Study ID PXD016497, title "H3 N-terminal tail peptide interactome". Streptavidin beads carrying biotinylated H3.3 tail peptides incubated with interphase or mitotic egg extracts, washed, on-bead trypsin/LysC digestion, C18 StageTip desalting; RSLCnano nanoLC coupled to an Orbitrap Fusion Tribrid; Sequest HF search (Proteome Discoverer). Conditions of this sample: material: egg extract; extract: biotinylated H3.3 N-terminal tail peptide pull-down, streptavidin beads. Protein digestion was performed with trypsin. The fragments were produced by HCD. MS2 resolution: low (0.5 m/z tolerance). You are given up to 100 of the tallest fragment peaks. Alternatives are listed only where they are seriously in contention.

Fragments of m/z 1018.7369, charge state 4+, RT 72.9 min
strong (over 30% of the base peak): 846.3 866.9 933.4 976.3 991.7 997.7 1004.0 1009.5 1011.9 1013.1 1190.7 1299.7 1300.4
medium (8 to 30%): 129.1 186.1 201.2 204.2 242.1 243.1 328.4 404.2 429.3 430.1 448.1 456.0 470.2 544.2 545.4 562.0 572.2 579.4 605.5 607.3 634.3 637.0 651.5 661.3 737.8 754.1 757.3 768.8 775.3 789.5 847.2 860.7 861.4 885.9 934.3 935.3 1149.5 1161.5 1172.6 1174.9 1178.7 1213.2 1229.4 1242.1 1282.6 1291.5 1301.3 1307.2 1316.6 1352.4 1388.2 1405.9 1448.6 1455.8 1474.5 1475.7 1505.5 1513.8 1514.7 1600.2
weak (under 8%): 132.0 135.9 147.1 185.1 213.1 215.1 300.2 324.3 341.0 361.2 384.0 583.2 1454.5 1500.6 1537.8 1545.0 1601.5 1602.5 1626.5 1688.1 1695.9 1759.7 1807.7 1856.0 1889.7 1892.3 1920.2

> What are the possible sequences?
NQGHSGLSSFRPPRFQNEIGSSVDPDTDLSANVNSWR
Estimated confidence: 99%

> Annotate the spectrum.
1009.5 -> b28^3; 1299.7 -> b24^2; 866.9 -> b24^3; 933.4 -> y8; 1011.9 -> b18-H2O^2 or b18-NH3^2; 1300.4 -> b36^3; 846.3 -> y7; 934.3 -> y8 isotope; 1513.8 -> b28^2; 1161.5 -> y10; 1149.5 -> b21^2; 1405.9 -> b26^2; 775.3 -> y6; 847.2 -> y7 isotope; 1242.1 -> b23^2; 1474.5 -> y13; 562.0 -> y4; 1475.7 -> y13 isotope; 737.8 -> y13^2 or b20^3; 661.3 -> y5; 757.3 -> y6-H2O; 448.1 -> y3; 544.2 -> y4-H2O; 361.2 -> y2; 215.1 -> a2; 300.2 -> b3